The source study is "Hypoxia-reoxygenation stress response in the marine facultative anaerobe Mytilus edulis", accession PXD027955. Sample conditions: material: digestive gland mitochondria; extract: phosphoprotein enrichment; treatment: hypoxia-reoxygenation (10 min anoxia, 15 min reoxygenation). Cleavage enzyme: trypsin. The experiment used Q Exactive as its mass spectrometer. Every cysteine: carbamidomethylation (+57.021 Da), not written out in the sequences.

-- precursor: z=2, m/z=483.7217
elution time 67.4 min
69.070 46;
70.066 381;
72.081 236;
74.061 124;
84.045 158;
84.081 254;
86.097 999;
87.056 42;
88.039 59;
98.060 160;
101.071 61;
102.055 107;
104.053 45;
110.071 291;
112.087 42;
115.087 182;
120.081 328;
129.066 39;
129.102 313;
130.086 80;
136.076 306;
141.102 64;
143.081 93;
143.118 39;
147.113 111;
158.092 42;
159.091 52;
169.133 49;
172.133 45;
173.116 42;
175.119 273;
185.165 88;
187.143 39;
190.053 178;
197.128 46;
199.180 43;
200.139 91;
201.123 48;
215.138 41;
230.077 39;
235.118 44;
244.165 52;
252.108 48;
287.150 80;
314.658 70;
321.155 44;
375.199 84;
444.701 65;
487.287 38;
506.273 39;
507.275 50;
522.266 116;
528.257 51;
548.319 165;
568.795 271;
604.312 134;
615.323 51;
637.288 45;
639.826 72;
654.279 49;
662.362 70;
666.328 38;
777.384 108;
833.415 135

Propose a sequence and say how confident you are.
* (ac)-M(ox)DNPLYR (very high, 99%)

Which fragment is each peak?
70.066 P immonium, 86.097 L/I immonium, 87.056 N immonium, 88.039 D immonium, 104.053 M immonium, 112.087 R-NH3 immonium, 136.076 Y immonium, 158.092 y1-NH3, 175.119 y1, 190.053 b1, 321.155 y2-NH3, 548.319 y4, 662.362 y5, 777.384 y6

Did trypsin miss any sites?
It has none.